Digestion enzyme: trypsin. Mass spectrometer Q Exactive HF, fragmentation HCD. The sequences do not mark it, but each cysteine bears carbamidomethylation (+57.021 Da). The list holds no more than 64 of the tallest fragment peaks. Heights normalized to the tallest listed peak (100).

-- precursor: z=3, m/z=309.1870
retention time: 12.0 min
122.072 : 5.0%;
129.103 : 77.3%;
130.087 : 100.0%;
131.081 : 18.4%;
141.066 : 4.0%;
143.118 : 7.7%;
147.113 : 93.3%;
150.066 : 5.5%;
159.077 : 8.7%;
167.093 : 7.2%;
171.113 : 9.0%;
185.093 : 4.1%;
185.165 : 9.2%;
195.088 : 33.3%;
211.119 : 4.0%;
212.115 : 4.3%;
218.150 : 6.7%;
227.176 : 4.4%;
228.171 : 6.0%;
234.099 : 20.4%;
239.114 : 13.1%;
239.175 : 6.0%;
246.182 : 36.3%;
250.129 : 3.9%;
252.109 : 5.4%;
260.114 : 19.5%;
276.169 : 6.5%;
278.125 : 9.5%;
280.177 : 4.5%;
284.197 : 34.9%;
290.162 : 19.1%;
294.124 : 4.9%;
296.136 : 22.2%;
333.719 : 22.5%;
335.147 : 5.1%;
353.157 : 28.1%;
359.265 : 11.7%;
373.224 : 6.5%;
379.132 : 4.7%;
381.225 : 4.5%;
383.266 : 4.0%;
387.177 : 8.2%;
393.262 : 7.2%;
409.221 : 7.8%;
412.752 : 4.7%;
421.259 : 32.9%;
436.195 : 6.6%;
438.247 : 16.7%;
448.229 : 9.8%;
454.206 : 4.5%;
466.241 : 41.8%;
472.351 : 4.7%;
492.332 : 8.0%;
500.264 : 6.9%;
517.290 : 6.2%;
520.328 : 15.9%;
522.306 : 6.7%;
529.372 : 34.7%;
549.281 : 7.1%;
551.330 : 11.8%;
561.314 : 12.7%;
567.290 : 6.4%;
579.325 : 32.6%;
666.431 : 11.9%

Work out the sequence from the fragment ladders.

Precursor m/z 309.1870 at 3+ works out to 924.539 Da neutral mass.

y series, read from the C-terminus, starting from water plus a proton (19.018):
y1 147.113: +128.095 = K
y2 246.182: +99.069 = V
y3 359.265: +113.083 = L/I
y4 472.351: +113.086 = L/I
y5 529.372: +57.021 = G
y6 666.431: +137.059 = H
What remains between the final y ion and the whole peptide (MH+)? 259.12 = maybe C(+57.02) + V, or M + Q; order not shown

b series, read from the N-terminus, starting from a proton (1.007):
b2 159.077: +158.070 = maybe A + S, or G + T; order not shown
b(n) 454.206: +295.129 = a gap of unknown composition
b(n) 567.290: +113.084 = L/I
Whole peptide (MH+, less water) minus the last b ion: 340.25 = a gap of unknown composition

Across the two ladders, b 159.077 to the complement of y 666.431: 101.05 = T

That gives [158.070]THGLLVK; these steps do not settle the rest. L is written for L/I.

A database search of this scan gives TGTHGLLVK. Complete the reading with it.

158.070 Da is TG, whose residues add up to 158.069.
The peptide's calculated mass is 924.539 Da.

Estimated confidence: 0.99
Peaks accounted for: 147.113 (y1); 246.182 (y2); 359.265 (y3); 472.351 (y4); 529.372 (y5); 666.431 (y6); 333.719 (y6 2+); 412.752 (y8 2+); 159.077 (b2); 454.206 (b5); 567.290 (b6); 129.103 (y1-H2O); 130.087 (y1-NH3); 228.171 (y2-H2O); 141.066 (b2-H2O); 436.195 (b5-H2O); 549.281 (b6-H2O); 131.081 (a2); 278.125 (internal GTH-H2O); 284.197 (internal GLL); 296.136 (internal GTH); 353.157 (internal GTHG); 383.266 (internal GLLV); 409.221 (internal THGL); 421.259 (internal HGLL)